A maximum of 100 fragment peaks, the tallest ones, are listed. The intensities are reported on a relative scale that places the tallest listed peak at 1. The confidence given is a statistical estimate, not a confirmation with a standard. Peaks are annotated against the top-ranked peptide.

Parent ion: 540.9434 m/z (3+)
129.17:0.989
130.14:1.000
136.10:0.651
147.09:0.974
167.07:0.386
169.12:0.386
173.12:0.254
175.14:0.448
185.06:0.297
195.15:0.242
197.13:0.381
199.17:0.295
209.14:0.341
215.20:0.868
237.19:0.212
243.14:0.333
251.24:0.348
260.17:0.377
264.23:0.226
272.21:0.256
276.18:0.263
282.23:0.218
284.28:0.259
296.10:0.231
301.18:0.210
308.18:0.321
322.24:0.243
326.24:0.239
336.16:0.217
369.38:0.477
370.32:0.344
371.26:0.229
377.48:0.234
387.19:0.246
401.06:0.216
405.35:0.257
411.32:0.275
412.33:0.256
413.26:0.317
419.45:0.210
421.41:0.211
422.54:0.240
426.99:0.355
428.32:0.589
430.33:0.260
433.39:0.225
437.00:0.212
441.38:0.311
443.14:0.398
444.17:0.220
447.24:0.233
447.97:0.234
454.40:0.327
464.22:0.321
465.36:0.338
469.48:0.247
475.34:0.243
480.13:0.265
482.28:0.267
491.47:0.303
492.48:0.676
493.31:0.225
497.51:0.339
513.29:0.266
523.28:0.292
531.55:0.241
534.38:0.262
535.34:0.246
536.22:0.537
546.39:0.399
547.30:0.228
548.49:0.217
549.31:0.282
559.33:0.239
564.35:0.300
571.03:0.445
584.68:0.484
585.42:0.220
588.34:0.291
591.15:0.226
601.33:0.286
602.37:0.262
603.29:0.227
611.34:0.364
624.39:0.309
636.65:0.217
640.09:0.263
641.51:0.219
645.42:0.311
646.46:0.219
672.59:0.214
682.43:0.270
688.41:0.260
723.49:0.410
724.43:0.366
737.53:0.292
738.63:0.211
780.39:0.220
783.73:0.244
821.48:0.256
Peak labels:
mz,ion
147.09,y1
260.17,y2
428.32,y4
821.48,y7
243.14,b2
564.35,b5
401.06,b7^2
215.20,a2
411.32,y7^2 or y4-NH3
Putative peptide: ELLHAVHPES(ph)PALK (0.99)
Mods: phosphorylation on S10
Calculated mass: 1619.8073 Da
Matched intensity: 13%
Source protein: Phosphatidylinositol-3,5-bisphosphate 3-phosphatase MTMR6 (Mtmr6, Q8VE11)
Location: 548-561
Species: Mus musculus

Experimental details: Organism(s): Mus musculus. The data come from Orbitrap Fusion Lumos. Fragment masses are of low resolution, good to about 0.5 m/z.